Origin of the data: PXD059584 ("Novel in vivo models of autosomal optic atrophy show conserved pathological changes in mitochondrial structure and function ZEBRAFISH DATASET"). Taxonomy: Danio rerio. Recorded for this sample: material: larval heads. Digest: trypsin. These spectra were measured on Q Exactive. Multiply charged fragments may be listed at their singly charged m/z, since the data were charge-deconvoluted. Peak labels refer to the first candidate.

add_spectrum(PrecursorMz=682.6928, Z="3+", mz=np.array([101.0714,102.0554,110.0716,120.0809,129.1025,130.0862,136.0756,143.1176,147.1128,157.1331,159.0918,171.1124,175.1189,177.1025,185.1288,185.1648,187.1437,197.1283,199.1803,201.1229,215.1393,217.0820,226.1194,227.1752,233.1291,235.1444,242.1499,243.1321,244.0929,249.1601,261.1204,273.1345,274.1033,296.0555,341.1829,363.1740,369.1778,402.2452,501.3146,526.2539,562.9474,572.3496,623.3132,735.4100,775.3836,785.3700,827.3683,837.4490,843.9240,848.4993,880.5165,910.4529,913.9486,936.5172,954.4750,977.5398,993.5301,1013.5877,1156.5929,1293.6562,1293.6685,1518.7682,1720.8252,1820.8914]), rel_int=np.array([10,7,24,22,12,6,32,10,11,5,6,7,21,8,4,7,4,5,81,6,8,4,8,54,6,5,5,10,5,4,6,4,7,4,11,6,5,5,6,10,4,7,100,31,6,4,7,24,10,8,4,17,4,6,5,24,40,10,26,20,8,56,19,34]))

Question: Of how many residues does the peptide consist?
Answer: 18 amino acid residues.

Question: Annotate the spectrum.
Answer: y5 at 623.3132, a2 at 199.1803, y13 at 1518.7682, b2 at 227.1752, y9 at 993.5301, immonium Y at 136.0756, b7-H2O at 735.4100, y10 at 1156.5929, y7 at 837.4490, immonium H at 110.0716, y1 at 175.1189, y11 at 1293.6562, y15 at 1720.8252, y16++ at 910.4529, immonium Q at 101.0714, TI internal at 215.1393, PQ internal at 226.1194, y8 at 936.5172, VT internal at 201.1229, PQH internal at 363.1740, TI-H2O internal at 197.1283, TI-CO internal at 187.1437

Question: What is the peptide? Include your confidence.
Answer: LLVSDPQHYGVTIPYTSR (confidence 99%)

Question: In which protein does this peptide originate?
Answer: MAGUK p55 subfamily member 2a isoform X1 (mpp2a, A0AC58IVZ4), residues 365 to 382.